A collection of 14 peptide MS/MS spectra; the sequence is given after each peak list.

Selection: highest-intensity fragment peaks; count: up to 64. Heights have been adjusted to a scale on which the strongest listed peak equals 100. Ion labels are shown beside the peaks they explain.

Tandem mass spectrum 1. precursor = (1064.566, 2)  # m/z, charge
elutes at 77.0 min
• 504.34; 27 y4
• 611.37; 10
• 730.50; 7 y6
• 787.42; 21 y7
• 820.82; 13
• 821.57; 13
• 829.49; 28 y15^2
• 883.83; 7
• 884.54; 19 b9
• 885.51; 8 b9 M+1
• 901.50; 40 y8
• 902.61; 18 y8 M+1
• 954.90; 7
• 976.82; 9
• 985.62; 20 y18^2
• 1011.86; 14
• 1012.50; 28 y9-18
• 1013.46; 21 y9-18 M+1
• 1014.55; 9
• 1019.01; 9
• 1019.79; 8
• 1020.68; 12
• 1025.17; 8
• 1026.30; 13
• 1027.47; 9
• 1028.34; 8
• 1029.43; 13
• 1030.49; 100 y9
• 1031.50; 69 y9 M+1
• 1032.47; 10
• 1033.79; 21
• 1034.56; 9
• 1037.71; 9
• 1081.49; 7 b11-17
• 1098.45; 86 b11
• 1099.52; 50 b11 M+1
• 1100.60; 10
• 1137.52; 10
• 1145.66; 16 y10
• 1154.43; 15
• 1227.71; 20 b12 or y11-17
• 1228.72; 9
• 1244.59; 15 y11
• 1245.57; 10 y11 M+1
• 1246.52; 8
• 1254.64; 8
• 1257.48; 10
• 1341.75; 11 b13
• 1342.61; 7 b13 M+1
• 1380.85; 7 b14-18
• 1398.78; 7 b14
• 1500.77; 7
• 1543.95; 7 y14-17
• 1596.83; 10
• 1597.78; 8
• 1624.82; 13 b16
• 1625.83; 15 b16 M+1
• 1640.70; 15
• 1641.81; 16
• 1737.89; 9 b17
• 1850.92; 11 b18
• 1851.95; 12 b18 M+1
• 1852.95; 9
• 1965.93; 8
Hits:
* ASPNTPPGR[Label:13C(6)]VDENGPELLPR[Label:13C(6)], confident
Modifications: a heavy SILAC label on R9 and a heavy SILAC label on R20; Matched intensity: 67%; Order taken from the database: A1-S2, P3-T5, P6-R9, P15-E16, P19-R20

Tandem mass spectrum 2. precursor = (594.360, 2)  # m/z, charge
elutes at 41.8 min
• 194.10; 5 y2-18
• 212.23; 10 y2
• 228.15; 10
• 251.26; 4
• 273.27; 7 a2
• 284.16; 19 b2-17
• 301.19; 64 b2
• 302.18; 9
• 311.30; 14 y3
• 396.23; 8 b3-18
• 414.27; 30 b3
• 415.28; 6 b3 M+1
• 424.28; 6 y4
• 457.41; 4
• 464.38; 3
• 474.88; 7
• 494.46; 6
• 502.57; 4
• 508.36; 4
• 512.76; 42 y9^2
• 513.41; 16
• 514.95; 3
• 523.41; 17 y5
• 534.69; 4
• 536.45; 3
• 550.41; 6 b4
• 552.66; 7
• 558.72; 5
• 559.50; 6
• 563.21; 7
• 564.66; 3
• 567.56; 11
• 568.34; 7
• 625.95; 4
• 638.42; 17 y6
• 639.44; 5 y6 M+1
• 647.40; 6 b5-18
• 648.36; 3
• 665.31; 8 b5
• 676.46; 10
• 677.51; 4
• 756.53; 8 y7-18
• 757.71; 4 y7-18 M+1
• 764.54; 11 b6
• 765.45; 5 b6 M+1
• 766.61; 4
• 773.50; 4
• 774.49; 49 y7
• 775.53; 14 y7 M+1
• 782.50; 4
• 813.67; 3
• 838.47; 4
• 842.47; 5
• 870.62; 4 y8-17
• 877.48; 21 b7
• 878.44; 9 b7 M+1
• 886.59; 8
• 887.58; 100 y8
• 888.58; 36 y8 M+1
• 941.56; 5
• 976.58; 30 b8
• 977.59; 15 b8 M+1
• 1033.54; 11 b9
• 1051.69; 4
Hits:
* YHLK[Label:13C(6)15N(2)]DVIVGK[Label:13C(6)15N(2)], confident
Modifications: a heavy SILAC label on K4 and a heavy SILAC label on K10; Matched intensity: 76%; Order taken from the database: none

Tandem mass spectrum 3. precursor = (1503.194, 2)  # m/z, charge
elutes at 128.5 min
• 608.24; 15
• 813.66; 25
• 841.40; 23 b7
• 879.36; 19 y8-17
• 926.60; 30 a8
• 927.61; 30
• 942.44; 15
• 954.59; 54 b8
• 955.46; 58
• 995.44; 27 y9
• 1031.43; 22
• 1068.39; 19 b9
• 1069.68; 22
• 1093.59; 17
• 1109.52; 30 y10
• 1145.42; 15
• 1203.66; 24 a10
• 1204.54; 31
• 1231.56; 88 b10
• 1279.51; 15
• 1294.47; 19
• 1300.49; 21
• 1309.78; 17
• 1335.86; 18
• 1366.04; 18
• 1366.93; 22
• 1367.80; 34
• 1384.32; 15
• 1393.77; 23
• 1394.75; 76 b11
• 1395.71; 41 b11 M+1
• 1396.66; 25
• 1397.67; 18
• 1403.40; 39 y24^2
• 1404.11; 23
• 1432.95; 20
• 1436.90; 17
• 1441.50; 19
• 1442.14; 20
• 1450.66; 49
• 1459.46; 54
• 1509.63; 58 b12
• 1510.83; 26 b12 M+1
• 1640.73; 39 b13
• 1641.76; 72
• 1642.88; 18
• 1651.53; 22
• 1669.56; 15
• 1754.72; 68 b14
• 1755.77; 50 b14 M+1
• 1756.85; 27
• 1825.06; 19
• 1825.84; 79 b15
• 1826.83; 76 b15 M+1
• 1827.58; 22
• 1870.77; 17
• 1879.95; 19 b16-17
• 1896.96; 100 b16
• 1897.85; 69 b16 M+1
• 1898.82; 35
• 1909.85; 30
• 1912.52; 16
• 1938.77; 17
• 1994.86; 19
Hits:
* ISPDR[Label:13C(6)15N(4)]VYINYYDMNAANVGWNNSTFA, fairly confident
Modifications: a heavy SILAC label on R5; Matched intensity: 51%; Order taken from the database: I1-S2, P3-Y7, V18-A26

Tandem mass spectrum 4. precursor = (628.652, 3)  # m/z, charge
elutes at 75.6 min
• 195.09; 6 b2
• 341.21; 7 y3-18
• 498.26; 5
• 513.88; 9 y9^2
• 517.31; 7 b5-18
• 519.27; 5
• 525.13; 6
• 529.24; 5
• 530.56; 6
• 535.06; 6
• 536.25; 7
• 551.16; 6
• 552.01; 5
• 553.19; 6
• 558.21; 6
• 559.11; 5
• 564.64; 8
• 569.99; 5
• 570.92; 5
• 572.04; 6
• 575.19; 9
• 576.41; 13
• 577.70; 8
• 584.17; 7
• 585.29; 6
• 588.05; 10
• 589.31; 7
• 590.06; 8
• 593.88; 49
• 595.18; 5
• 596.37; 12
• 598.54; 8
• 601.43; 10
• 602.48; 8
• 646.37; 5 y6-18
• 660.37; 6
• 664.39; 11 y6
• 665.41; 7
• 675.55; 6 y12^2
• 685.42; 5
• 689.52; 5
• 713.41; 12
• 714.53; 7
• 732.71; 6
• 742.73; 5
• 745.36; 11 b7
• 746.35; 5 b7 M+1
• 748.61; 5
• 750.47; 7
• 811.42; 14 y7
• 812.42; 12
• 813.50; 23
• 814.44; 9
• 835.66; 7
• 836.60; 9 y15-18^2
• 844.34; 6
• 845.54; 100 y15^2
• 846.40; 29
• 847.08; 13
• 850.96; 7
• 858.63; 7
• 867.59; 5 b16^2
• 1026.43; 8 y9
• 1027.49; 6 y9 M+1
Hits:
* GHPQDPLLSQFSAM[Oxidation]AHK[Label:2H(4)], confident
Modifications: oxidation on M14 and a SILAC label on K17; Matched intensity: 33%; Order taken from the database: G1-H2, P3-D5, P6-L7, S9-Q10, S12-H16

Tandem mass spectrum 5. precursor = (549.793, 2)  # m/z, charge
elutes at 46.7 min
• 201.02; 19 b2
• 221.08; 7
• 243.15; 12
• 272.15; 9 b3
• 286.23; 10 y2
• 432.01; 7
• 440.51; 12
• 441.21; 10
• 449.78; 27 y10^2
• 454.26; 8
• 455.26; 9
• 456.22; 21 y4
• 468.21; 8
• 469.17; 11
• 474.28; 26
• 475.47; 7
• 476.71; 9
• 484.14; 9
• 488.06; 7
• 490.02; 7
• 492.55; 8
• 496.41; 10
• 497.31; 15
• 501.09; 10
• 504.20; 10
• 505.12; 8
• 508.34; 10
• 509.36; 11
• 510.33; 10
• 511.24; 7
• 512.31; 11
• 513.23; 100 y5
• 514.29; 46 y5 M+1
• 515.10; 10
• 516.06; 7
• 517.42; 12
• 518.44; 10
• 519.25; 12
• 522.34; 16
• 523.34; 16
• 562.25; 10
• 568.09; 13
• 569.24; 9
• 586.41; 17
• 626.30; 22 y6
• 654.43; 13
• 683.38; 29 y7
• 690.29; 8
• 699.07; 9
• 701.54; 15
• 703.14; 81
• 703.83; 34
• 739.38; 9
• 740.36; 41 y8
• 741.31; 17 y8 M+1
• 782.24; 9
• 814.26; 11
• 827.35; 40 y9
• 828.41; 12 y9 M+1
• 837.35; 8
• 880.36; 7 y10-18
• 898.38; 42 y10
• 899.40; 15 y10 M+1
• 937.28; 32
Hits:
* AEASGGLGGLTR[Label:13C(6)15N(4)], confident
Modifications: a heavy SILAC label on R12; Matched intensity: 42%; Order taken from the database: A1-E2, G9-L10, T11-R12

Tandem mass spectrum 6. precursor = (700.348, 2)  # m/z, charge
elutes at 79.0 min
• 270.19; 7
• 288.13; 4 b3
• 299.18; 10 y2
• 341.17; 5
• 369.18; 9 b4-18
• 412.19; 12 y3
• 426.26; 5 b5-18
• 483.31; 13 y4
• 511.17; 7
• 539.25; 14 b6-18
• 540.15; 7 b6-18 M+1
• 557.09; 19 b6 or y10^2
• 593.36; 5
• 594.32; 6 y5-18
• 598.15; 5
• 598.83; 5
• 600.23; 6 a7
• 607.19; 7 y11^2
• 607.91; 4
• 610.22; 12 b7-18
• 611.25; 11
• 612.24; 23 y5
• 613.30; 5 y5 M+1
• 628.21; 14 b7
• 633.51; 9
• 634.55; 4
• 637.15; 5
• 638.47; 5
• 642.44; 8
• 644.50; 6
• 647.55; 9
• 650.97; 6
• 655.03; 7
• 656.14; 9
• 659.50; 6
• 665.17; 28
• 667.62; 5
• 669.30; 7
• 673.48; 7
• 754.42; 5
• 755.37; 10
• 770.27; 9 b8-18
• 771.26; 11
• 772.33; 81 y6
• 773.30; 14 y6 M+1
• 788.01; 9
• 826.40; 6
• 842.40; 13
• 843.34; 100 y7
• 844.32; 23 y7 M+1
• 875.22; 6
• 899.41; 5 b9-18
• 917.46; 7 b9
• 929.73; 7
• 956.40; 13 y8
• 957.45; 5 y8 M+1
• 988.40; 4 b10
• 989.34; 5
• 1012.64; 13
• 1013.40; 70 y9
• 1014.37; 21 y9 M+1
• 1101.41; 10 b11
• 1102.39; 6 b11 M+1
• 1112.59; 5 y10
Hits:
* ADTVGLAC[Carbamidomethyl]EAINR[Label:13C(6)15N(4)], confident
Modifications: carbamidomethylation on C8 and a heavy SILAC label on R13; Matched intensity: 68%; Order taken from the database: A1-D2, N12-R13

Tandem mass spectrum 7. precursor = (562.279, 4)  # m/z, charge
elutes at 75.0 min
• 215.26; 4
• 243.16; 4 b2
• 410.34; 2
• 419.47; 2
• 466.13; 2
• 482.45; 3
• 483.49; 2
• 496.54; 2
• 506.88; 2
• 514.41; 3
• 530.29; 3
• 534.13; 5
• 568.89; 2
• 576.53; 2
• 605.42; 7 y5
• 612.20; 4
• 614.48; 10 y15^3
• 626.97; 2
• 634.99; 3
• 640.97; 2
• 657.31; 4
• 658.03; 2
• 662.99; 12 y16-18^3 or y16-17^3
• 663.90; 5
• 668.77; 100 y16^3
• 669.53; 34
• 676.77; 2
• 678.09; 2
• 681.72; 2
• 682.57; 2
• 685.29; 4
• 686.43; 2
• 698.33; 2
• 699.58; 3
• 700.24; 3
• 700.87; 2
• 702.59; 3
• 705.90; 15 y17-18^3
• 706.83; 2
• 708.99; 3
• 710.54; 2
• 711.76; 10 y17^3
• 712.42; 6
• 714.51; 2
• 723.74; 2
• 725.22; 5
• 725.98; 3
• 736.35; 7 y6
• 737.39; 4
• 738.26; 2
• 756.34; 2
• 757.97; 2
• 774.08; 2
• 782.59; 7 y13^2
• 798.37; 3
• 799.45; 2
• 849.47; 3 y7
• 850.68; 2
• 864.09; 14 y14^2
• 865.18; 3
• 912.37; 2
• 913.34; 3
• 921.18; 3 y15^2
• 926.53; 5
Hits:
* LEYNYNSHNVYIMADK[Label:13C(6)15N(2)]QK[Label:13C(6)15N(2)], confident
Modifications: a heavy SILAC label on K16 and a heavy SILAC label on K18; Matched intensity: 52%; Order taken from the database: N6-Y11, A14-K18

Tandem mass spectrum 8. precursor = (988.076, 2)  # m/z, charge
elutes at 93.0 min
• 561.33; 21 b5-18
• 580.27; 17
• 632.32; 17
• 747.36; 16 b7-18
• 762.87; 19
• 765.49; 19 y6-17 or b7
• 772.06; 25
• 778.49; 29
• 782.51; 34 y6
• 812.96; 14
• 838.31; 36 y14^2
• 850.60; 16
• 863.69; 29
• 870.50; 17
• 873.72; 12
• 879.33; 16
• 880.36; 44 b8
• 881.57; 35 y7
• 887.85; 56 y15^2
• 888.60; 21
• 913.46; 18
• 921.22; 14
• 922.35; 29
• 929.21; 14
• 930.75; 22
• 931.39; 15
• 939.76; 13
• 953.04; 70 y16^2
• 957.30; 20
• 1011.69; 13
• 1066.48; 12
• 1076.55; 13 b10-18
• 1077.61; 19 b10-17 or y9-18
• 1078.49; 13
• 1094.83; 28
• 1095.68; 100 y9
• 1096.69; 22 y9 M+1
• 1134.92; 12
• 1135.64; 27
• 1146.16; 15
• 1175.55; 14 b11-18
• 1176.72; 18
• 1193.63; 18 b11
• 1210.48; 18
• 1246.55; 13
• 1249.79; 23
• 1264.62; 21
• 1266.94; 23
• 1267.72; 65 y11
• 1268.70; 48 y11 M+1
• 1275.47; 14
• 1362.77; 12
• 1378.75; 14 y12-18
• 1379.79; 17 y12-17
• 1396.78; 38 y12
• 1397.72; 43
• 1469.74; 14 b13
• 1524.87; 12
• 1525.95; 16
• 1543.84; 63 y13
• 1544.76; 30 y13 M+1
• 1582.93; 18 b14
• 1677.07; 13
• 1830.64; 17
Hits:
* AEVK[Label:2H(4)]FEGDTLVNR[Label:13C(6)]IELK[Label:2H(4)], confident
Modifications: a SILAC label on K4, a heavy SILAC label on R13 and a SILAC label on K17; Matched intensity: 53%; Order taken from the database: G7-D8, T9-L10, N12-R13, E15-K17

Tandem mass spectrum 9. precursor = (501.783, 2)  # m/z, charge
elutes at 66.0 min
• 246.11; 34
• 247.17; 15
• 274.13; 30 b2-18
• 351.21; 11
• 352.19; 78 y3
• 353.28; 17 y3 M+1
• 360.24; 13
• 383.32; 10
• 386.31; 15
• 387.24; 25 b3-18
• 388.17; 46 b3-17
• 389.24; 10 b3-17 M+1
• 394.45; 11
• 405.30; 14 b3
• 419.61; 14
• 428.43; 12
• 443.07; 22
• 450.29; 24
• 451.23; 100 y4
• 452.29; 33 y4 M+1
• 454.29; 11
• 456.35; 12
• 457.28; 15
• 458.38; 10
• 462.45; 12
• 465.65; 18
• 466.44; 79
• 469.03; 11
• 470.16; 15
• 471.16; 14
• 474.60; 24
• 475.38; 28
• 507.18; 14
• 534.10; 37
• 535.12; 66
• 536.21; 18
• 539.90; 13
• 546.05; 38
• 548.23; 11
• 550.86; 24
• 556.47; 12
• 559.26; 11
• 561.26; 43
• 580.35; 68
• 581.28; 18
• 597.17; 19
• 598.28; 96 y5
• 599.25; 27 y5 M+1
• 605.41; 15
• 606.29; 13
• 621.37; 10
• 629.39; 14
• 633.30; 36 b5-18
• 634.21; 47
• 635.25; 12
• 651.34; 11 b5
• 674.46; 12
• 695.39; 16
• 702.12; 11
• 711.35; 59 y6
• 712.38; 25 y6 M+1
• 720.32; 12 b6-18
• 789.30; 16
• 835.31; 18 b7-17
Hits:
* QYLFVSNK[Label:2H(4)], confident
Modifications: a SILAC label on K8; Matched intensity: 39%; Order taken from the database: Q1-Y2, S6-K8

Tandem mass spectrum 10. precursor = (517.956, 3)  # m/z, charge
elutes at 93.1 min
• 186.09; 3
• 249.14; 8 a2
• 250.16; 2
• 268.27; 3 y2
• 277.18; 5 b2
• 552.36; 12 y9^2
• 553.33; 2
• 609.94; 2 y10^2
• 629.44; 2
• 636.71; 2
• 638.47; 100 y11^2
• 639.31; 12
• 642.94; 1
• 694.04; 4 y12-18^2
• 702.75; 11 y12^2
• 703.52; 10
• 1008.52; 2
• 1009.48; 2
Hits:
* FEGDTLVNR[Label:13C(6)15N(4)]IELK[Label:13C(6)15N(2)], fairly confident
Modifications: a heavy SILAC label on R9 and a heavy SILAC label on K13; Matched intensity: 79%; Order taken from the database: T5-E11, L12-K13

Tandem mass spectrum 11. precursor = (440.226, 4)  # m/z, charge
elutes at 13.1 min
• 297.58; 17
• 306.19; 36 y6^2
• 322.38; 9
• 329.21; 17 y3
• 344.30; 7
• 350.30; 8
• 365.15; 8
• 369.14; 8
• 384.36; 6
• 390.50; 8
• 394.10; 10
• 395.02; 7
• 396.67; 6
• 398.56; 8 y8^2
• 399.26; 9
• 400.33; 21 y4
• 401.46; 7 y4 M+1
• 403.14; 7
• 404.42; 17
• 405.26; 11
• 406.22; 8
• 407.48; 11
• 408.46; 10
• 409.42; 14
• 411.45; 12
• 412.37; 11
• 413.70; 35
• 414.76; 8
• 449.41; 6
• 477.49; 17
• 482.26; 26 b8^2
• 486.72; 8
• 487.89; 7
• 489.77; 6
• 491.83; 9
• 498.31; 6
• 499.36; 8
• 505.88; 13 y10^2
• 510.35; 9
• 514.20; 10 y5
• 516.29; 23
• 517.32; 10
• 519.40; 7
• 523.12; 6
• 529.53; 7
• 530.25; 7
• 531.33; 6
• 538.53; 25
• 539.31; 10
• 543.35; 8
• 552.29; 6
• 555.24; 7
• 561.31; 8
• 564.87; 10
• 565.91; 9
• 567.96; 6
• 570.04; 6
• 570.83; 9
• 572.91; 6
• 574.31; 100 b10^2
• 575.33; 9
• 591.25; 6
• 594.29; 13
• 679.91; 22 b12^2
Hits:
* K[Label:13C(6)15N(2)]SNIHC[Carbamidomethyl]NTIAPNAGSR[Label:13C(6)15N(4)], fairly confident
Modifications: a heavy SILAC label on K1, carbamidomethylation on C6 and a heavy SILAC label on R16; Matched intensity: 33%; Order taken from the database: K1-C6, N7-T8, I9-A10, G14-R16

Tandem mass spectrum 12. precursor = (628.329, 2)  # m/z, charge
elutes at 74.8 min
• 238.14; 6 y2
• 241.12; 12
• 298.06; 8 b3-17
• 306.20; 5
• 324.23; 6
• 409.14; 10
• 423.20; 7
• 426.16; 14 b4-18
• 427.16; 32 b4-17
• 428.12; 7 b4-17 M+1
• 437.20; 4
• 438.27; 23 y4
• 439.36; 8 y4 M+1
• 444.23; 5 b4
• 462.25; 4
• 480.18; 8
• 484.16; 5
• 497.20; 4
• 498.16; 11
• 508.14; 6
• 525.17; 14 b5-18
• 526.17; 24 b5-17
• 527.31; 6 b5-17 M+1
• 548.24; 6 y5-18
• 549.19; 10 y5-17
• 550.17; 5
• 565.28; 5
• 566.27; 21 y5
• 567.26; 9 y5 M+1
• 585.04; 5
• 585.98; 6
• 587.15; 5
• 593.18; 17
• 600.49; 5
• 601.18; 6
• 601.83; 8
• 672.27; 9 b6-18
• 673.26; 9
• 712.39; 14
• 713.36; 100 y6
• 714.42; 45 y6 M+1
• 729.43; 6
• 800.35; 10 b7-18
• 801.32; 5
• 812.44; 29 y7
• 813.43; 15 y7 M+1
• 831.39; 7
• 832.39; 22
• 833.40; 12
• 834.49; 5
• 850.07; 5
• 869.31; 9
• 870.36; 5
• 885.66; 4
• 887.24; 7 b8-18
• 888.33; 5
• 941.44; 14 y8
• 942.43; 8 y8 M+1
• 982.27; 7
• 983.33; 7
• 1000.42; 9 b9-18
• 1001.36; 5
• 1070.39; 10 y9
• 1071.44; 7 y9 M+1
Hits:
* QGEEVFQSLSK[Label:2H(4)], confident
Modifications: a SILAC label on K11; Matched intensity: 63%; Order taken from the database: Q1-G2, S8-L9, S10-K11

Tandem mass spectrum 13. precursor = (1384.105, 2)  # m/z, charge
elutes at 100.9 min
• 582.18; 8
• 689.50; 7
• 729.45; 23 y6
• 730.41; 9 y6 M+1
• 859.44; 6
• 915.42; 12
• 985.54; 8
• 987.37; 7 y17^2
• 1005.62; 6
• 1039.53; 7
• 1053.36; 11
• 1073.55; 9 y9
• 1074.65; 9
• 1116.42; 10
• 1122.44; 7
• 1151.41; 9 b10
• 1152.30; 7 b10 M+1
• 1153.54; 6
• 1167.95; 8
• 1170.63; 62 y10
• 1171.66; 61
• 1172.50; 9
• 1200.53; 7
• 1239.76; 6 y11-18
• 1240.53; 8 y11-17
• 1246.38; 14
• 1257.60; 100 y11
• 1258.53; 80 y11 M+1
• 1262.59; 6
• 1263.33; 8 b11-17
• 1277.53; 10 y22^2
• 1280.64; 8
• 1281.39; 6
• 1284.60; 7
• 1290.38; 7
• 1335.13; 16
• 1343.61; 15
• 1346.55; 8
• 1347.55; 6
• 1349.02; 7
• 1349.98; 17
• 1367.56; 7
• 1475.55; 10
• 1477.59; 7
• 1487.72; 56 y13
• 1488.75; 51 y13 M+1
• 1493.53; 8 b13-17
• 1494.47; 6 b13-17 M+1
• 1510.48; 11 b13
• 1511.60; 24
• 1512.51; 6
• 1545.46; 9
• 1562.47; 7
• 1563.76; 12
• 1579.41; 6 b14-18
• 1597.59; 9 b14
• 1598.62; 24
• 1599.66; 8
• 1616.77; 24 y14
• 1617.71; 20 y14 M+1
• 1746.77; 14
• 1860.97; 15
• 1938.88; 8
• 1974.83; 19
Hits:
* DVM[Oxidation]SDETNNEETESPSQEFVNITK[Label:13C(6)15N(2)], fairly confident
Modifications: oxidation on M3 and a heavy SILAC label on K24; Matched intensity: 53%; Order taken from the database: D1-V2, M3-T7, N8-E10, T12-E13, S16-E18, F19-K24

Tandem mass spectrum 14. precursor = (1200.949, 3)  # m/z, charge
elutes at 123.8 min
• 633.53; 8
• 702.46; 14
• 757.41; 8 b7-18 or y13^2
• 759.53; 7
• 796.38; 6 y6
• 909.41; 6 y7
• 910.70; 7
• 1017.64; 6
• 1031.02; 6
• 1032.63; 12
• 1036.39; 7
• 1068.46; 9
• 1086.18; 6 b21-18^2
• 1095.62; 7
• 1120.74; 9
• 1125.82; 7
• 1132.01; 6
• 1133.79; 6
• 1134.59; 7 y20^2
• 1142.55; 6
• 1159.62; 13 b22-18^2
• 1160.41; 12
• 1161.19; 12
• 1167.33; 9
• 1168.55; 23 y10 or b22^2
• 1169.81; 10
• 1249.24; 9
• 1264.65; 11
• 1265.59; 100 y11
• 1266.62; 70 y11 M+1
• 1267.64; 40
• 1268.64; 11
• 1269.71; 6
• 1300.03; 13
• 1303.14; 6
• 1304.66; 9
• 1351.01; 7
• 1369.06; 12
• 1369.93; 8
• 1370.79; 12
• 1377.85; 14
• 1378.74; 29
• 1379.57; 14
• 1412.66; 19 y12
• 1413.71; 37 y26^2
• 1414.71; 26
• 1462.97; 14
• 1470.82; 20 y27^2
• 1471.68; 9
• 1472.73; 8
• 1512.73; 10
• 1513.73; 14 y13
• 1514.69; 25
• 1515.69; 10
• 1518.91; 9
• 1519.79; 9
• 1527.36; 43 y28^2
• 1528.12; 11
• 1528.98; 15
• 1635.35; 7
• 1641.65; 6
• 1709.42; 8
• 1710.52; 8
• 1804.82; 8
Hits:
* VYATILNAGTNTDGFK[Label:13C(6)15N(2)]EQGVTFPSGDIQEQLIR[Label:13C(6)15N(4)], fairly confident
Modifications: a heavy SILAC label on K16 and a heavy SILAC label on R33; Matched intensity: 40%; Order taken from the database: V1-I5, A8-D13, G14-V20, P23-D26, Q28-R33

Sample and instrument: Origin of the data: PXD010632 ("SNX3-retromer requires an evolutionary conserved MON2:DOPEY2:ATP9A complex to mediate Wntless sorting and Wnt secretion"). The sample was obtained from Homo sapiens. SILAC-labelled (light/medium/heavy) RPE-1 cells lysed in NP40 buffer; GFP nanotrap immunoisolation; pooled beads eluted in LDS buffer; SDS-PAGE separation; LC-MS/MS on LTQ Orbitrap Velos. Sample details: strain: RPE-1; material: cell lysate; extract: GFP nanotrap immunoprecipitation; silac channels: GFP (light), GFP-SNX3 (medium), GFP-SNX12 (heavy). The digest was prepared with trypsin. Fragment spectra were generated by CID and measured on LTQ Orbitrap Velos. Expect fragment mass errors of up to 0.5 m/z.